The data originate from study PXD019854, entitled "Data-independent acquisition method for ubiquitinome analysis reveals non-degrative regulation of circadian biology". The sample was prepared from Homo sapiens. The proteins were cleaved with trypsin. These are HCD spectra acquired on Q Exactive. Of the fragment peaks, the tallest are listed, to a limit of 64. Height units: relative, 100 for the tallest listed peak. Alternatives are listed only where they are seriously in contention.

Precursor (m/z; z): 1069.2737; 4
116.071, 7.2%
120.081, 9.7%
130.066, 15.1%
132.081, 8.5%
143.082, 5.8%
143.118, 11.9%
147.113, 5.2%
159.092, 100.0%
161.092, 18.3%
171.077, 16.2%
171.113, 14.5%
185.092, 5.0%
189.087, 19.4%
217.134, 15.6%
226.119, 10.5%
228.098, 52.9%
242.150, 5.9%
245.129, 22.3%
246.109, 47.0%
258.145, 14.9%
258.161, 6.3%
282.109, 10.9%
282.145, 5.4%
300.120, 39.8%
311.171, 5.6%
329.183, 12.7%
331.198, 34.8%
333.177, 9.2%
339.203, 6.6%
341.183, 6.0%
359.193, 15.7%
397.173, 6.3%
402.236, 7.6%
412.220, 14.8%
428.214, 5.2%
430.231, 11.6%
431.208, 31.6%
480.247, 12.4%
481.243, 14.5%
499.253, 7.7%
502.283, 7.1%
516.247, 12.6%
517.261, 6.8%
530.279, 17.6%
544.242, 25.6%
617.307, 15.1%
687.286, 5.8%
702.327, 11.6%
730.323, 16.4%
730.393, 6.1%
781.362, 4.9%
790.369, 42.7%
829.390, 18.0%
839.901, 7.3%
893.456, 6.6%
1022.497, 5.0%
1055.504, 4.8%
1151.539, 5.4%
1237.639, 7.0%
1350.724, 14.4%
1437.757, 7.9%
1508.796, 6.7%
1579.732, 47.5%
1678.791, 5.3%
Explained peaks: y1+ at 147.113; y3+ at 333.177; y4+ at 480.247; y5+ at 617.307; y6+ at 730.393; y7+ at 893.456; y8+ at 1022.497; y9+ at 1151.539; y13+ at 1579.732; y13++ at 790.369; y14+ at 1678.791; y14++ at 839.901; b2+ at 189.087; b3+ at 246.109; b4+ at 359.193; b5+ at 430.231; b6+ at 517.261; y2-H2O+ at 258.145; y13-H2O++ at 781.362; b2-H2O+ at 171.077; b3-H2O+ at 228.098; b4-H2O+ at 341.183; b5-H2O+ at 412.220; b6-H2O+ at 499.253; a2+ at 161.092; a4+ at 331.198; a5+ at 402.236; internal-GL-CO at 143.118; internal-GL at 171.113; internal-SP at 185.092; internal-PF-CO at 217.134; internal-PQ at 226.119; internal-QL at 242.150; internal-PF at 245.129; internal-PSD-H2O at 282.109; internal-PSD at 300.120; internal-SGLA at 329.183; internal-PQL at 339.203; internal-PSDP at 397.173; internal-PFW at 431.208; internal-PFWV at 530.279; internal-PSDPF at 544.242; internal-PTTEEE at 687.286; internal-PSDPFW at 730.323; F immonium at 120.081; W immonium at 159.092
First choice: TSGLASPQLVFSHWEIIPSDPFWVPTTEEEYLHFGEK
Match confidence: 90%
Competing matches: nothing close
Modifications: none
Formula: C201H285N45O59
Mass error: -0.6 ppm
Explained intensity: 83%
Protein match: Elongation factor-like GTPase 1 (EFL1, Q7Z2Z2)
Residues: 1044-1080
Measured neutral mass: 4273.066 Da